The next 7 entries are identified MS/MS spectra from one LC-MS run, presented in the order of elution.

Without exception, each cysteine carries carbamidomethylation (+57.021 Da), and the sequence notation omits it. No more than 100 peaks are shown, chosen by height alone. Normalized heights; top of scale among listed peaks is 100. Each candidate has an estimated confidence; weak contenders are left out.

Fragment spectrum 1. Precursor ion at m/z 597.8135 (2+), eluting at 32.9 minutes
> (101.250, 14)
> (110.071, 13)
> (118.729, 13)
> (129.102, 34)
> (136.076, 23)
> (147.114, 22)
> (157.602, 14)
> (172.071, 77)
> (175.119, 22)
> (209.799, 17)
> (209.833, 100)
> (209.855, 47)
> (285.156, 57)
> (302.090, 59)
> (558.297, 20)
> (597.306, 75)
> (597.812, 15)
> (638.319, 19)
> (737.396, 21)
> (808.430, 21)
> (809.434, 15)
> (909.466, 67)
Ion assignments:
y1: 147.114
y5: 638.319
y6: 737.396
y7: 808.430
y8: 909.466
b2: 172.071
b3: 285.156
y1-H2O: 129.102
y7 M+1: 809.434
Rank 1: NGLTAVTDM(ox)KK via the M+1 peak, secure, 99%
Calculated monoisotopic mass: 1192.6122 Da | Matched intensity: 44% | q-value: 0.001 | From protein: Transcriptional regulator (BSQ49_06215, A0A3Q8C9H9) | Location: 94-104 | Observed mass: 1193.612 Da (M+1 peak) | Residues the ladder does not order: N1-G2, T7-K10

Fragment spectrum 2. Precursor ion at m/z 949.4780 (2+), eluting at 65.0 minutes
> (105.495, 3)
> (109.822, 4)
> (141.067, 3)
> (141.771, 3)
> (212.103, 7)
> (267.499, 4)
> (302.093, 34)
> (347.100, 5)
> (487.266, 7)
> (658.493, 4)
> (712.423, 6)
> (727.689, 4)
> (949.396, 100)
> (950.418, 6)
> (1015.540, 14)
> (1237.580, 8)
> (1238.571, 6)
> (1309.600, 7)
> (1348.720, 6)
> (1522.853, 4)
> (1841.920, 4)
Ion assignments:
y4: 487.266
y6: 712.423
y9: 1015.540
y12: 1348.720
Rank 1: SSPNYGYITTTPKPGWK via the M+1 peak, probable, 90%
Calculated monoisotopic mass: 1895.9418 Da | Matched intensity: 14% | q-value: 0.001 | From protein: Fructokinase (BSQ49_12430, A0A3Q8CN27) | Location: 67-83 | Observed mass: 1896.941 Da (M+1 peak) | Residues the ladder does not order: S1-Y5, G6-I8, P12-K13, P14-K17

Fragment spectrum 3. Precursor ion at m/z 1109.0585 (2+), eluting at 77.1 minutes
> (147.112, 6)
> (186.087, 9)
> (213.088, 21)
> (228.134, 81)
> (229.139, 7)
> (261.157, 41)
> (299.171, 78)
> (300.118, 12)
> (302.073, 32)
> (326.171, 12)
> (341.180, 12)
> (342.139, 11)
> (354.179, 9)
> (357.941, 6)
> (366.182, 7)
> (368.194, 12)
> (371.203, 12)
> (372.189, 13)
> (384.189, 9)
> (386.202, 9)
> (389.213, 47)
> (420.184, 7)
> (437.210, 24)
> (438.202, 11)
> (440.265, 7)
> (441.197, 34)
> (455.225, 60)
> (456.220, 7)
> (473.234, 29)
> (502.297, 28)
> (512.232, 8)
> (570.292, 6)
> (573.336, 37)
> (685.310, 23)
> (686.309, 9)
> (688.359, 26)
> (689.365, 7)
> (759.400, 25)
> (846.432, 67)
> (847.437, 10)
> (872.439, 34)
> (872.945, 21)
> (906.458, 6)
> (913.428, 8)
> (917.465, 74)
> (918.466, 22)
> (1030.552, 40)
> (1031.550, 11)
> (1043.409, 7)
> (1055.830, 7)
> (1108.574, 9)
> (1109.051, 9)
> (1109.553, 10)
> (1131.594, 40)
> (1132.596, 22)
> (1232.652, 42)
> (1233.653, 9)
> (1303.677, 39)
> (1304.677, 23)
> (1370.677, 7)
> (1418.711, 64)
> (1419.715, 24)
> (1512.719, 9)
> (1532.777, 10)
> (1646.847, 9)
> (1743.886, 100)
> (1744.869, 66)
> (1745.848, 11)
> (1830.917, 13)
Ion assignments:
y1: 147.112
y2: 261.157
y3: 389.213
y4: 502.297
y5: 573.336
y6: 688.359
y7: 759.400
y8: 846.432
y9: 917.465
y10: 1030.552
y11: 1131.594
y12: 1232.652
y13: 1303.677
y14: 1418.711
y17: 1743.886
y17(2+): 872.439
y18: 1830.917
b2: 228.134
b3: 299.171
b4: 386.202
b5: 473.234
b6: 570.292
b7: 685.310
b9: 913.428
b14: 1370.677
y3-H2O: 371.203
y3-NH3: 372.189
b4-H2O: 368.194
b5-H2O: 455.225
NA internal: 186.087
PD internal: 213.088
SPD internal: 300.118
PDI internal: 326.171
PDID internal: 441.197
PDIDA internal: 512.232
b2 M+1: 229.139
b7 M+1: 686.309
y6 M+1: 689.365
y8 M+1: 847.437
y17(2+) M+1: 872.945
y9 M+1: 918.466
y10 M+1: 1031.550
y11 M+1: 1132.596
y12 M+1: 1233.653
y13 M+1: 1304.677
y14 M+1: 1419.715
Rank 1: INASSPDIDATTLASADAIQNK via the M+1 peak, secure, 99%
Calculated monoisotopic mass: 2215.0968 Da | Matched intensity: 82% | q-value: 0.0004 | From protein: ABC-2 type transporter transmembrane domain-containing protein (BSQ49_10225, A0A3Q8CML1) | Location: 611-632 | Observed mass: 2216.102 Da (M+1 peak) | Residues the ladder does not order: I1-N2

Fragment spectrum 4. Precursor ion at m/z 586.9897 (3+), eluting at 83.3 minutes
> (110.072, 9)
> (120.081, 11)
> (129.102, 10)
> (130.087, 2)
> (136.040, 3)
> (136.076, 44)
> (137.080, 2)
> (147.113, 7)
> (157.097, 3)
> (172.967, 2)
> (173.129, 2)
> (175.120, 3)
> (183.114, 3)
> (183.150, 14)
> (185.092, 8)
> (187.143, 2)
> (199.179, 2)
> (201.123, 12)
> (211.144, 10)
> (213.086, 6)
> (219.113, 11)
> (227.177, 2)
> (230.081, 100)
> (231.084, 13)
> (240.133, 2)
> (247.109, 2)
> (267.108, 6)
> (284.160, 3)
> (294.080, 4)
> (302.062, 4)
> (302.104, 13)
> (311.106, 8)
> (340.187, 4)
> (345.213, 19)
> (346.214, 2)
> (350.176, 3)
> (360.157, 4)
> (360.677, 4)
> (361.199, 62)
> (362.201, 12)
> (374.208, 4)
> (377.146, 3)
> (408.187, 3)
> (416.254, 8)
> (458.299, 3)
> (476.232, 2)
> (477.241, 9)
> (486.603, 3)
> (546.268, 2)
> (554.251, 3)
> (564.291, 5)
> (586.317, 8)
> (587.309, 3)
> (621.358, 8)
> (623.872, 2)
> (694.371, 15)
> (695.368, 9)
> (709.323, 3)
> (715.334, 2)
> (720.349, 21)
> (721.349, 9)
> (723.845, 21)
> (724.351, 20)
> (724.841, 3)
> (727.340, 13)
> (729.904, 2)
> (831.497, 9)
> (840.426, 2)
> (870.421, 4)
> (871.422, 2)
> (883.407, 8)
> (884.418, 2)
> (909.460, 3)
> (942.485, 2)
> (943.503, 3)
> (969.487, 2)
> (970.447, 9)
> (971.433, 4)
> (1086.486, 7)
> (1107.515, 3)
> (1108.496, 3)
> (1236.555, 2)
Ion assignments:
y1: 147.113
y3: 345.213
y4: 458.299
y5: 621.358
y7: 831.497
y7(2+): 416.254
b2: 185.092
b6: 727.340
b7: 840.426
y1-H2O: 129.102
y1-NH3: 130.087
b5-H2O: 546.268
a2: 157.097
PIY internal: 374.208
imm H: 110.072
imm Y: 136.076
imm Y M+1: 137.080
y3 M+1: 346.214
Rank 1: SPIHEYLSPIYIPTK via the M+1 peak, secure, 99%
Calculated monoisotopic mass: 1756.9400 Da | Matched intensity: 23% | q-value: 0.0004 | From protein: Glycosyl transferase family 2 (BSQ49_10750, A0A3S6QRD3) | Location: 157-171 | Observed mass: 1757.947 Da (M+1 peak) | Residues the ladder does not order: S1-P2, I3-Y6, P9-I10, P13-T14

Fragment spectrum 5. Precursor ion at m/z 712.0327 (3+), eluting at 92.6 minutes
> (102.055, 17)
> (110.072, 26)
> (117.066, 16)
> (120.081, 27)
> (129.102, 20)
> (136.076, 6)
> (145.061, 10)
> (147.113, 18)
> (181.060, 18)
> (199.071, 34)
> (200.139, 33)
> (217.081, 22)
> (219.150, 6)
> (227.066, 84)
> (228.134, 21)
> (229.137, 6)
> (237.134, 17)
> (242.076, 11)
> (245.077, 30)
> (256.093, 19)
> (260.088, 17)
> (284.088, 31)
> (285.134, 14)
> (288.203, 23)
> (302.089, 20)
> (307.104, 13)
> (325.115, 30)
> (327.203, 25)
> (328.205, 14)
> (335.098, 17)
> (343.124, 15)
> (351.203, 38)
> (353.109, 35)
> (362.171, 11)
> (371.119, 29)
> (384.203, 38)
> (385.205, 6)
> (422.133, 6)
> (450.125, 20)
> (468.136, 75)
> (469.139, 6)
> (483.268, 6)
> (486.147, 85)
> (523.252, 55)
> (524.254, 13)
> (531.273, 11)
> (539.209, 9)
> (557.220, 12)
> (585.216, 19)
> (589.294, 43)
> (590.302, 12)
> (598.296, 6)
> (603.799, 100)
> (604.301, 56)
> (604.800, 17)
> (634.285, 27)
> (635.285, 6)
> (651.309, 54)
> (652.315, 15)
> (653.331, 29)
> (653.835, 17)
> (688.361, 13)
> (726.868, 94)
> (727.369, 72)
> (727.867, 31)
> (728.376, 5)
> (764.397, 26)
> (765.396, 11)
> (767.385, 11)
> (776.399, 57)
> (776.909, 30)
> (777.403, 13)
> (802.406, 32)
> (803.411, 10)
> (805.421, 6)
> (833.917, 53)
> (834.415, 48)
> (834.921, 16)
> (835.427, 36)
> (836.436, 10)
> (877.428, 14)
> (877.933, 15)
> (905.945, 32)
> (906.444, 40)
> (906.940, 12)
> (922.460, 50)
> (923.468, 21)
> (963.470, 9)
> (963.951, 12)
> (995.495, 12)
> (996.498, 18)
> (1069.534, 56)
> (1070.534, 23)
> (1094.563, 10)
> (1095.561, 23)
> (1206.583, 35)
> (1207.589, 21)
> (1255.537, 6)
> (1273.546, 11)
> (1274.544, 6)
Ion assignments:
y2: 288.203
y5: 589.294
y6: 688.361
y7: 802.406
b2: 200.139
b7: 805.421
y10-H2O: 1069.534
b14-H2O(2+): 764.397
imm E: 102.055
imm F: 120.081
imm Y: 136.076
y5 M+1: 590.302
y7 M+1: 803.411
y10-H2O M+1: 1070.534
Rank 1: AKTPPFYIEN(deam)GINVADDLR, probable, 85%
Calculated monoisotopic mass: 2133.0742 Da | Precursor error: +1.0 ppm | Matched intensity: 13% | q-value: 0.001 | From protein: Aspartate--tRNA ligase (aspS, A0A3S6QUK1) | Location: 107-125 | Observed mass: 2133.076 Da | Residues the ladder does not order: A1-K2, T3-Y7, I8-I12, A15-D17, L18-R19

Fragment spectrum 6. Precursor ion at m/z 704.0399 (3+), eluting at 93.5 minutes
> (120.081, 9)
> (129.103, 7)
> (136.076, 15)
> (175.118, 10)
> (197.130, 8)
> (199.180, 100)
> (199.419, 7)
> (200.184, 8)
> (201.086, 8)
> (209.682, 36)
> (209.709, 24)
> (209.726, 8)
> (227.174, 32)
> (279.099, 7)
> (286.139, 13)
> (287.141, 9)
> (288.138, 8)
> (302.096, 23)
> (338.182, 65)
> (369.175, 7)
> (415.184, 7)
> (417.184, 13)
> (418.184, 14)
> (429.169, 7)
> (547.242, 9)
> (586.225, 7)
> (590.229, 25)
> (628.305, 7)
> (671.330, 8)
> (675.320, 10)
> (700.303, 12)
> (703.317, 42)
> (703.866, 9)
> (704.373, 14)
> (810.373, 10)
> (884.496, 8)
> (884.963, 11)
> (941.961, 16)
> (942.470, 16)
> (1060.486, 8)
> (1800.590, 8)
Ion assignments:
y1: 175.118
y2: 338.182
y6: 810.373
y11(2+): 671.330
y16(2+): 941.961
b2: 227.174
a2: 199.180
DY internal: 279.099
NGEQ internal: 429.169
imm F: 120.081
imm Y: 136.076
a2 M+1: 200.184
y16(2+) M+1: 942.470
Rank 1: ILNGEQLGTLFINKDDYR via the M+1 peak, probable, 90%
Calculated monoisotopic mass: 2108.0902 Da | Matched intensity: 45% | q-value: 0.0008 | From protein: Glutamate 5-kinase (proB, A0A3Q8CDI0) | Location: 251-268 | Observed mass: 2109.098 Da (M+1 peak) | Residues the ladder does not order: N3-L7, G8-I12, N13-D16

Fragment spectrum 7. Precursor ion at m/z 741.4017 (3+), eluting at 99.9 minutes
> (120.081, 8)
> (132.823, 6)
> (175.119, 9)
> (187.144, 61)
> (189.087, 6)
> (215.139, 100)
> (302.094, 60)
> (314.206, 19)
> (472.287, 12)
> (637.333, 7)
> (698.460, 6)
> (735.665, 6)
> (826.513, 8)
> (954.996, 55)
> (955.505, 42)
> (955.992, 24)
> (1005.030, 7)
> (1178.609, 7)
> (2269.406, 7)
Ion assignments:
y1: 175.119
y4: 472.287
y6: 698.460
y7: 826.513
y16(2+): 954.996
b2: 215.139
b3: 314.206
a2: 187.144
imm F: 120.081
y16(2+) M+1: 955.505
Rank 1: TLVPSEDQEHFIQLITPVR, probable, 90%
Calculated monoisotopic mass: 2221.1743 Da | Precursor error: +4.0 ppm | Matched intensity: 71% | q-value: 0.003 | From protein: Beta sliding clamp (BSQ49_00005, A0A3S6QR74) | Location: 359-377 | Observed mass: 2221.183 Da | Residues the ladder does not order: T1-L2, P4-I12, T16-V18

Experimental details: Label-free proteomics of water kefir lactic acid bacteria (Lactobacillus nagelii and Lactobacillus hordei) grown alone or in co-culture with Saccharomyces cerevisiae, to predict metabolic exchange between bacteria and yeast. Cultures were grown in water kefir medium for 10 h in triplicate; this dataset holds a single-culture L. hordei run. Experimental condition: organism: Liquorilactobacillus hordei; strain: TMW 1.1822; material: whole culture cells; treatment: none (single culture); time: 10 hour; medium: water kefir medium. The protein sample was treated with trypsin for digestion. Acquisition: HCD on Q Exactive HF.